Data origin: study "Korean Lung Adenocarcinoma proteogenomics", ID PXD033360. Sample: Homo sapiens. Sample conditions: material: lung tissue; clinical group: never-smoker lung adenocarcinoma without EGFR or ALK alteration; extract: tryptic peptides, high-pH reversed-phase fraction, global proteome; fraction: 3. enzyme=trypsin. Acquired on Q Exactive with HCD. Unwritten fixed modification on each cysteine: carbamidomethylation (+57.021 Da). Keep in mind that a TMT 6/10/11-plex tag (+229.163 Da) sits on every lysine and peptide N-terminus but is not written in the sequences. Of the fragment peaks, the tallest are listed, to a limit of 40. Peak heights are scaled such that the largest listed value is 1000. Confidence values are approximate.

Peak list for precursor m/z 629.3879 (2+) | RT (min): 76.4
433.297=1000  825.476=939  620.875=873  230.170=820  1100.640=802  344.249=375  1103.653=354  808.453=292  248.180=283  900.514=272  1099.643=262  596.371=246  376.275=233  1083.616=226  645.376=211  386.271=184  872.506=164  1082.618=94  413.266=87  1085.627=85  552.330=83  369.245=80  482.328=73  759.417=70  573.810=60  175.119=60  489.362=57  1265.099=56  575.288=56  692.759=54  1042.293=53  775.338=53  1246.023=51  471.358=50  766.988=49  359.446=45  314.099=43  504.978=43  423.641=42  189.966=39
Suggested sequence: RLNPDGK
Confidence in the match: very high, 98%
Mods: only the fixed ones; Chemical formula: C49[13C]8H98N14[15N]2O15; Calculated mass: 1256.7607 Da; Error: +0.5 ppm; Explained intensity: 58%; Cleavages seen: 5 of 6; Species: Homo sapiens; Order not fixed by the main ion series: P4-D5
Annotated peaks:
433.297 → y2
825.476 → b5
620.875 → parent-NH3^2
230.170 → whole tag
808.453 → b5-NH3
596.371 → b3-NH3
376.275 → y1
645.376 → y4
386.271 → b1
872.506 → y6
482.328 → b2-NH3
759.417 → y5
471.358 → a2